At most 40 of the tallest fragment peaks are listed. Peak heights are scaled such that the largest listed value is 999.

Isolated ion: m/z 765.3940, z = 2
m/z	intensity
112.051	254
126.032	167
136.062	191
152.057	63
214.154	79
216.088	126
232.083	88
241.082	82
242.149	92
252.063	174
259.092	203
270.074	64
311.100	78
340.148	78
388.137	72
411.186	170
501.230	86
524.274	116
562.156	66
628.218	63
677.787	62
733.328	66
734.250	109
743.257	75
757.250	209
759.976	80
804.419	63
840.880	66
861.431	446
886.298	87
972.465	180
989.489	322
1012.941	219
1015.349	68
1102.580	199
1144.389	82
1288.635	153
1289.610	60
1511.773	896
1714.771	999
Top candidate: QLDALQGSLDNEVK
Reliability: 90%
Modified residues: none | Chemical formula: C64H108N18O25 | Calculated mass: 1528.7733 Da | Backbone bonds with an ion: 4 of 13
Peak labels: a2 214.154; b2 242.149; b3-NH3 340.148; b4-NH3 411.186; b5-NH3 524.274; y8 861.431; y9-NH3 972.465; y9 989.489; y10 1102.580; y12 1288.635

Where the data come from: The sample was prepared from Exaiptasia diaphana. Sample details: material: whole anemones; extract: TiO2 phosphopeptide enrichment after high pH fractionation. The proteins were cleaved with trypsin. The peak lists were processed by MaxQuant, which moves fragments of known charge to their 1+ m/z.